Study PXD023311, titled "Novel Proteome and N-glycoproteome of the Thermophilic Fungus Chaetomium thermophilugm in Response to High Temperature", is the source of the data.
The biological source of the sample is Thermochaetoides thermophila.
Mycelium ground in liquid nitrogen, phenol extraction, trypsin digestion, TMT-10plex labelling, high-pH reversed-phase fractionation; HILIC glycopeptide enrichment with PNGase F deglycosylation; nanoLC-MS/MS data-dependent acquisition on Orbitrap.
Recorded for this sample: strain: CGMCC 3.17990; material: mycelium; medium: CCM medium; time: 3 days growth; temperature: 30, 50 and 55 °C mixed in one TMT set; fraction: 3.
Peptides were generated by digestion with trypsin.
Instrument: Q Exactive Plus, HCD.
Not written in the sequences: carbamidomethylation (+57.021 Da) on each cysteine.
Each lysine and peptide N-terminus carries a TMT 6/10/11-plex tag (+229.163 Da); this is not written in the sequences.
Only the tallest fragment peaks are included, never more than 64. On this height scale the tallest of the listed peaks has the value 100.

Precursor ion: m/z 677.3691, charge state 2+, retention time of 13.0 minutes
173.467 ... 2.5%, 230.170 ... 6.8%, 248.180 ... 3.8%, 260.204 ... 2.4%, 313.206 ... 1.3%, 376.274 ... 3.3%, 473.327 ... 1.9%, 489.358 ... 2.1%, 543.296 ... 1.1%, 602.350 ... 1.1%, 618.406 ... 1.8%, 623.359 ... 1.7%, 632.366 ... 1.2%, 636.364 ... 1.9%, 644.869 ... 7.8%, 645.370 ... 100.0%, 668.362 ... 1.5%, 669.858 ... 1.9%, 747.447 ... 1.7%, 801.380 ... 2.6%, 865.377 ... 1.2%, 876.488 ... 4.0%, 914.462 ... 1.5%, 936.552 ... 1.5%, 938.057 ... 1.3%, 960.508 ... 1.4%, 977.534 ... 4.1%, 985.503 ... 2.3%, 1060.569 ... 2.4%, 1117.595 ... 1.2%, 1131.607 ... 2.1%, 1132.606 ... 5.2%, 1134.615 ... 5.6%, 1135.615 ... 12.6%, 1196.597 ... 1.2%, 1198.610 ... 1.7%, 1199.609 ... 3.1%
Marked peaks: 376.274 = y1 +K, 489.358 = y2 +L, 618.406 = y3 +E, 747.447 = y4 +E, 876.488 = y5 +E, 977.534 = y6 +T, 865.377 = b5, 960.508 = y6-NH3, 543.296 = b3-CH4SO, 801.380 = b5-CH4SO, 914.462 = b6-CH4SO, 645.370 = p-CH4SO^2, 668.362 = p-H2O^2, 230.170 = tag ion
Best match: M[Oxidation]TEEELK
Estimated probability: 0.90
Modified residues: oxidation on M1 | Molecular formula: C52[13C]8H102N10[15N]2O20S | Monoisotopic mass: 1352.7263 Da | Mass error: -2.0 ppm | Matched intensity: 66% | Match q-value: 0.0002 | Species: Chaetomium thermophilum | Residues the ladder does not order: none